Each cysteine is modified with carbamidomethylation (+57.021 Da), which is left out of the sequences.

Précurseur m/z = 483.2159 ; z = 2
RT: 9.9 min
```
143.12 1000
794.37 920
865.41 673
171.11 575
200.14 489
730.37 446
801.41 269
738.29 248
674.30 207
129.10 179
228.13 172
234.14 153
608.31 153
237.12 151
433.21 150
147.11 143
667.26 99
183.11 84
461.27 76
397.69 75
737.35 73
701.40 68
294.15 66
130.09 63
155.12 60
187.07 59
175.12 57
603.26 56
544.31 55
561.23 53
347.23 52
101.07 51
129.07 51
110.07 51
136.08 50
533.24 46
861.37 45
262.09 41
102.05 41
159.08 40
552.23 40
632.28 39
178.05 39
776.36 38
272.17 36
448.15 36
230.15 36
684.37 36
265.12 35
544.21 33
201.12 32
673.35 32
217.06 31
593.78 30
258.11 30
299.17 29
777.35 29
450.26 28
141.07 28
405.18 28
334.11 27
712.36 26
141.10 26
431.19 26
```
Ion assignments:
mz,ion
102.05,immonium E
129.10,y1-H2O
130.09,y1-NH3
147.11,y1
200.14,a2
228.13,b2
230.15,y2-CH4SO
294.15,y2
299.17,b3
405.18,y3-H2O
552.23,y4
603.26,y5-CH4SO
667.26,y5
674.30,y6-CH4SO
738.29,y6
Shortlist: {"NLADEEM(+15.99)K": "99%"}
Calculated monoisotopic mass: 964.4172 Da
Intensity explained: 23%
Bond coverage: 5 of 7
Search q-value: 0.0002
Precursor neutral mass: 964.417 Da
Residues the ladder does not order: N1-L2
Probable co-eluting peptide: VAGEM(+15.99)NLSK (2+), giving b2 171.11, y2 234.14, y3 347.23, y4 461.27, y5 608.31, y6 737.35, y7 794.37, y8 865.41

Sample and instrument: The peptides come from proteins digested with trypsin. The measurements used Orbitrap Exploris 480 as the mass spectrometer and HCD for fragmentation.